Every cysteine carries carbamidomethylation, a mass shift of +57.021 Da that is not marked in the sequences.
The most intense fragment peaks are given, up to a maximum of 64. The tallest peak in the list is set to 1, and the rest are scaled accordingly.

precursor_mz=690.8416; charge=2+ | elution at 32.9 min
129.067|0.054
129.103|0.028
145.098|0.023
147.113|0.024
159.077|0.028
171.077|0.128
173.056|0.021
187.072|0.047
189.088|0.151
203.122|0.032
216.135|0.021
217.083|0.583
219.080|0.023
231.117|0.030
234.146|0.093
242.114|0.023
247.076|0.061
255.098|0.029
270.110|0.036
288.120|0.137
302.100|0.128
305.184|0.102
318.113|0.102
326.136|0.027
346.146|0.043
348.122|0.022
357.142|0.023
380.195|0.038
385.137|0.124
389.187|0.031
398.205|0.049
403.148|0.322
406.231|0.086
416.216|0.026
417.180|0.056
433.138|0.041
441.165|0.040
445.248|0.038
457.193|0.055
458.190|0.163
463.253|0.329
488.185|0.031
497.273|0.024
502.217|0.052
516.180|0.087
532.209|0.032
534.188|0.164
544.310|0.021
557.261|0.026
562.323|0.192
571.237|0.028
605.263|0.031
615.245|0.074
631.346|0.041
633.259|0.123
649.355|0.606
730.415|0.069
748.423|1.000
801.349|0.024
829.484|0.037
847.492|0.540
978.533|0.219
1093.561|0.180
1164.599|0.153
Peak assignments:
| m/z | ion |
|---|---|
| 129.103 | y1-H2O |
| 147.113 | y1 |
| 159.077 | int GT |
| 187.072 | int DA |
| 189.088 | a2 |
| 203.122 | int MV-CO |
| 216.135 | y2-H2O |
| 217.083 | b2 |
| 219.080 | int DM-CO |
| 231.117 | int MV |
| 234.146 | y2 |
| 247.076 | int DM |
| 270.110 | b3-H2O |
| 288.120 | b3 |
| 302.100 | int DAD |
| 305.184 | y3 |
| 318.113 | int ADM |
| 346.146 | int DMV |
| 385.137 | b4-H2O |
| 403.148 | b4 |
| 406.231 | y4 |
| 417.180 | int ADMV |
| 433.138 | int DADM |
| 463.253 | y5 |
| 516.180 | b5-H2O |
| 534.188 | b5 |
| 544.310 | y6-H2O |
| 562.323 | y6 |
| 605.263 | a6 |
| 615.245 | b6-H2O |
| 631.346 | y7-H2O |
| 633.259 | b6 |
| 649.355 | y7 |
| 730.415 | y8-H2O |
| 748.423 | y8 |
| 801.349 | b8-H2O |
| 829.484 | y9-H2O |
| 847.492 | y9 |
| 978.533 | y10 |
| 1093.561 | y11 |
| 1164.599 | y12 |
Assignment: TDADMVVSVGTASK [99%]
Mods: none
Molecular formula: C56H97N15O23S
Calculated monoisotopic mass: 1379.6602 Da
Mass error: +6.1 ppm
Measured neutral mass: 1379.669 Da

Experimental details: The sample comes from Homo sapiens. How were the ions fragmented? By HCD.